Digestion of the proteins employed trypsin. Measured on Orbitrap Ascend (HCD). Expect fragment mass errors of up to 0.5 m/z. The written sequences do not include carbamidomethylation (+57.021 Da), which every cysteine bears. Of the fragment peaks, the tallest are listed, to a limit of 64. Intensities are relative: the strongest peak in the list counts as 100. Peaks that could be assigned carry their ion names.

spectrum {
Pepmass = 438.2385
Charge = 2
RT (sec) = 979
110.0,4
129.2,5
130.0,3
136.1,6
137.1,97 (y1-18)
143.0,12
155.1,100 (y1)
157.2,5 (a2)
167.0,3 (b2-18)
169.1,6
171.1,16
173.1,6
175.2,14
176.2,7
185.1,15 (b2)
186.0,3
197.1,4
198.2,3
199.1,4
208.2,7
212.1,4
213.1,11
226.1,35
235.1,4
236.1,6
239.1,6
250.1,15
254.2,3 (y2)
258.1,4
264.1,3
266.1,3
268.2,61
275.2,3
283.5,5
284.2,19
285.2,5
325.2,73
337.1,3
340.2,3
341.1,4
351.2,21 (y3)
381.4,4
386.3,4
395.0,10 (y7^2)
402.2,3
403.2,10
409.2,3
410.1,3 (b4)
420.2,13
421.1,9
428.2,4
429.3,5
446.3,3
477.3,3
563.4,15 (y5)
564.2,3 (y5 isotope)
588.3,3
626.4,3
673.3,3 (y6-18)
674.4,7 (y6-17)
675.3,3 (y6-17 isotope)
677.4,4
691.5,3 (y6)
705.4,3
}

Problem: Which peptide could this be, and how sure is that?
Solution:
1. SPQPDPVK(+8): near certain, 99%

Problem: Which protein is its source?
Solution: Proliferation marker protein Ki-67 (MKI67, P46013), residues 1983 to 1990.

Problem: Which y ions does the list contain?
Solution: y1, y2, y3, y5, y6 and y7.